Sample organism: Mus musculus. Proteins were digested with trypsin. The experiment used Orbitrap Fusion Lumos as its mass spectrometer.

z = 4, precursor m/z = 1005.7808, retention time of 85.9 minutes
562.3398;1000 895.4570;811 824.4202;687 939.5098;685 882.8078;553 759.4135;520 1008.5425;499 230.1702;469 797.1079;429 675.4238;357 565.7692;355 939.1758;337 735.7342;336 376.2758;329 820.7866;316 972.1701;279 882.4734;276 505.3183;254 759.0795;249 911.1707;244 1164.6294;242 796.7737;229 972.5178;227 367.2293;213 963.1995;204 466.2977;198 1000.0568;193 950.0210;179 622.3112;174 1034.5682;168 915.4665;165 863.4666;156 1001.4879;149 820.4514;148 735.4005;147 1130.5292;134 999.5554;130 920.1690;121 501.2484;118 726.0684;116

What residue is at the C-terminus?
K (lysine).

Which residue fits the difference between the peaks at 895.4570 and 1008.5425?
The step is 113.0855; leucine or isoleucine (L/I) has residue mass 113.0841 and matches it.

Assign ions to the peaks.
376.2758: y1 +K[TMT6plex], 505.3183: y2 +E, 562.3398: y3 +G, 675.4238: y4 +I, 824.4202: y5 +C[Methylthio], 895.4570: y6 +A, 1008.5425: y7 +I, 1164.6294: y9 +GV, 367.2293: b1 +[TMT6plex]-H, 466.2977: b2 +V, 1001.4879: b7, 501.2484: b7(2+), 1130.5292: b8 +E, 565.7692: b8(2+), 622.3112: b9(2+) +L, 950.0210: b13(2+), 999.5554: b14(2+) +V, 230.1702: cleaved tag, 1000.0568: b14(2+) iso1

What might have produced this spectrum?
{"[TMT6plex]-HVFGESDELIGQK[TMT6plex]VS[Phospho]HALAEGLGVIAC[Methylthio]IGEK[TMT6plex]": "99%"}

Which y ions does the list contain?
y1, y2, y3, y4, y5, y6, y7 and y9.

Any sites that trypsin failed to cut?
The enzyme failed to cut after K13, giving a count of 1.